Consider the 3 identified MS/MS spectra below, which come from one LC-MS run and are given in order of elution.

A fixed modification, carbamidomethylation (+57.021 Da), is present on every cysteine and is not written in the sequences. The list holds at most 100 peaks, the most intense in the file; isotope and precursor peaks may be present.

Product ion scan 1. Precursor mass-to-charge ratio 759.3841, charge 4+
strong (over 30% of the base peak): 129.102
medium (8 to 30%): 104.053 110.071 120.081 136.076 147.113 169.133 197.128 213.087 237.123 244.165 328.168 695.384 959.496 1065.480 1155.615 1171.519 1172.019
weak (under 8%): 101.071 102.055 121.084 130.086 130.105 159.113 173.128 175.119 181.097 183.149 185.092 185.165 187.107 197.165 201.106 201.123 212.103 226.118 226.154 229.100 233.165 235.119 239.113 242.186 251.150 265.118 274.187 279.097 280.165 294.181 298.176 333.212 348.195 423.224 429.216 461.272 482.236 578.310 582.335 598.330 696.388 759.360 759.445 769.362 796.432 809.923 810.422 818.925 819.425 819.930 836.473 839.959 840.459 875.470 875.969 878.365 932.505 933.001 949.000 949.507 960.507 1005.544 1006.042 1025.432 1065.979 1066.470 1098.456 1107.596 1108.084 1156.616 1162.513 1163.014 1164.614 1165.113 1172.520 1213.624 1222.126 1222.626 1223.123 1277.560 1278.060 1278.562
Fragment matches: 129.10 = y1-18, 120.08 = immonium F, 136.08 = immonium Y, 169.13 = int PV-28, 695.38 = y6, 110.07 = immonium H, 237.12 = int TY-28, 328.17 = b3, 104.05 = immonium M, 147.11 = y1, 1155.62 = y10, 197.13 = int PV, 959.50 = y8, 130.09 = y1-17, 818.93 = y14(2+), 1156.62 = y10 M+1, 796.43 = y7, 201.11 = a2, 696.39 = y6 M+1, 819.43 = y14(2+) M+1, 298.18 = int PVT, 949.00 = y16(2+), 173.13 = int VT-28, 229.10 = b2, 201.12 = int VT, 280.17 = int PVT-18, 130.11 = y1-18 M+1, 159.11 = int SV-28, 1222.63 = y21(2+) M+1, 1222.13 = y21(2+), 598.33 = y5, 239.11 = int HT, 265.12 = int TY, 1005.54 = y17(2+), 949.51 = y16(2+) M+1, 348.20 = y6(2+), 1006.04 = y17(2+) M+1, 960.51 = y8 M+1, 482.24 = int HTDK, 875.47 = y15(2+), 578.31 = y10(2+), 461.27 = y4, 875.97 = y15(2+) M+1, 878.37 = b8, 1107.60 = y19(2+), 1025.43 = b9, 226.15 = int KP, 1165.11 = y20(2+) M+1, 187.11 = int SV, 101.07 = immonium Q, 333.21 = y3, 235.12 = int PH, 251.15 = int IH, 809.92 = y14-18(2+), 819.93 = y14(2+) M+2, 429.22 = b4, 121.08 = immonium F M+1, 1213.62 = y21-17(2+), 1223.12 = y21(2+) M+2, 279.10 = int YD, 1164.61 = y20(2+), 810.42 = y14-18(2+) M+1
Interpretation: MPVTYDNGFLFIHTDKPVYTPHQSVK
ID confidence: high, 99%
Mods: none
Cleavages seen: 19 of 25
Precursor neutral mass: 3033.507 Da

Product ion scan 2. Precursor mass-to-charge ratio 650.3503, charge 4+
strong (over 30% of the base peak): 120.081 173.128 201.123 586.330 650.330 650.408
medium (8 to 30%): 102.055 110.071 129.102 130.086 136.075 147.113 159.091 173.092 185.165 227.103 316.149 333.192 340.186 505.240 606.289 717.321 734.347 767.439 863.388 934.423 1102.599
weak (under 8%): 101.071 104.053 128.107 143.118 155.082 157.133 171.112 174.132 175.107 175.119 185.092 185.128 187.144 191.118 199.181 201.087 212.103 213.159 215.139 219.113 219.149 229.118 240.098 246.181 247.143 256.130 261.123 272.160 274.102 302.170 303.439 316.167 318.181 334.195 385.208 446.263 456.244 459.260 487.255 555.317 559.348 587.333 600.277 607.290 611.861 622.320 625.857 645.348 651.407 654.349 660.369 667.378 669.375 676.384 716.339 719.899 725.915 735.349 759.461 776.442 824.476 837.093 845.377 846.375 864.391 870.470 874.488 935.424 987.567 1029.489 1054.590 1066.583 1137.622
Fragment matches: 173.13 = a2, 201.12 = b2, 333.19 = y2, 606.29 = y5, 129.10 = y1-18, 863.39 = y7, 934.42 = y8, 505.24 = y4, 147.11 = y1, 159.09 = immonium W, 767.44 = b15-18(2+), 130.09 = y1-17, 734.35 = y6, 173.09 = int TA, 102.06 = immonium E, 717.32 = y6-17, 110.07 = immonium H, 187.14 = int IT-28, 201.09 = int AE, 101.07 = immonium Q, 185.13 = int AL, 622.32 = y11-18(2+), 845.38 = y7-18, 935.42 = y8 M+1, 215.14 = int IT, 716.34 = y6-18, 776.44 = b15(2+), 735.35 = y6 M+1, 456.24 = b5-18, 385.21 = b11(3+), 607.29 = y5 M+1, 229.12 = int LD, 157.13 = int AL-28, 316.17 = y2-17, 669.38 = b13(2+), 864.39 = y7 M+1, 272.16 = int SAL, 274.10 = int TGD, 334.20 = y2 M+1, 174.13 = a2 M+1, 302.17 = b3, 824.48 = b16-17(2+), 660.37 = b13-18(2+), 846.38 = y7-18 M+1, 155.08 = int TA-18, 725.92 = b14(2+), 1029.49 = y9-18, 1066.58 = b10
Interpretation: SITTALDHKVSALLTLAEQTGDWK
ID confidence: high, 99%
Mods: none
Cleavages seen: 14 of 23
Precursor neutral mass: 2597.372 Da

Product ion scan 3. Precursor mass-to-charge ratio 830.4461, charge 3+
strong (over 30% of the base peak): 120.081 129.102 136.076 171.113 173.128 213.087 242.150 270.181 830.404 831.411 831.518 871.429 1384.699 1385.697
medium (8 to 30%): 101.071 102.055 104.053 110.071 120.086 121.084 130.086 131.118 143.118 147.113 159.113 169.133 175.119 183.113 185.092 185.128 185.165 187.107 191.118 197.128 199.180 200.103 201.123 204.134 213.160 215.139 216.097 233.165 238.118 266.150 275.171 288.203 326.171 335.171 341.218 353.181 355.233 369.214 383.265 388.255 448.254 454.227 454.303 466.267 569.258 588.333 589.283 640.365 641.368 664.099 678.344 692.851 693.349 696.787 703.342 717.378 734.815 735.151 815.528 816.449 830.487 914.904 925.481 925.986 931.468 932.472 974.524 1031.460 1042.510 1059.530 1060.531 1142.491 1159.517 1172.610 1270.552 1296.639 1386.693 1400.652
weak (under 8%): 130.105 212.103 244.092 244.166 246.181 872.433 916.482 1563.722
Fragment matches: 129.10 = y1-18, 242.15 = b2, 1385.70 = y13 M+1, 1384.70 = y13, 101.07 = immonium Q, 692.85 = y13(2+), 931.47 = y9, 275.17 = y3, 355.23 = b3, 147.11 = y1, 266.15 = int APP, 717.38 = y7, 640.37 = b6, 326.17 = int LPD, 1172.61 = y11, 204.13 = y2, 588.33 = y6, 102.06 = immonium E, 932.47 = y9 M+1, 130.09 = y1-17, 369.21 = int PASL, 466.27 = int PPASL, 1386.69 = y13 M+2, 353.18 = int PPAS, 925.99 = y18(2+) M+1, 693.35 = y13(2+) M+1, 454.30 = b4, 816.45 = y8, 569.26 = int PDLQD, 388.26 = y4, 925.48 = y18(2+), 1042.51 = y10-17, 454.23 = int PDLQ, 1059.53 = y10, 1060.53 = y10 M+1, 341.22 = int QLV, 641.37 = b6 M+1, 187.11 = y2-17, 974.52 = b10-18, 916.48 = y18-18(2+), 130.11 = y1-18 M+1
Interpretation: LQLVDAPPASLPDLQDVEEALAGK
ID confidence: high, 99%
Mods: none
Cleavages seen: 15 of 23
Precursor neutral mass: 2488.316 Da
Likely also present: GLVLIAFSQYLQQCPFDEHVK, charge 3, m/z 831.42; its peaks: 171.11 = b2, 246.18 = y2, 270.18 = b3, 383.27 = b4, 871.43 = y7, 1031.46 = y8, 1159.52 = y9, 1563.72 = y12

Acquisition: The protease used was trypsin. Instrument: Q Exactive HF-X.